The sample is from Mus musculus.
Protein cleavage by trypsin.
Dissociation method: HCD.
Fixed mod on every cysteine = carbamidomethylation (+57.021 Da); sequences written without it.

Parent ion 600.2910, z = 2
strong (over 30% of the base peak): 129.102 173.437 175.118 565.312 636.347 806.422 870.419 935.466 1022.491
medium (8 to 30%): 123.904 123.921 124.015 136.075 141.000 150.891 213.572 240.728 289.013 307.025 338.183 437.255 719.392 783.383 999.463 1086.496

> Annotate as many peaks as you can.
806.422,y7-64
636.347,y5
935.466,y8-64
870.419,y7
565.312,y4
1022.491,y9-64
175.118,y1
1086.496,y9
338.183,y2
719.392,y6-64
437.255,y3
999.463,y8
136.075,immonium Y
783.383,y6

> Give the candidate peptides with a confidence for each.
{"LSESM(ox)AQVYR": 0.99}

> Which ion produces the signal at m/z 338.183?
m/z 338.183: y2, the last 2 residues (YR), charge 1+.

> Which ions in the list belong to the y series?
y1, y2, y3, y4, y5, y6, y7, y8 and y9.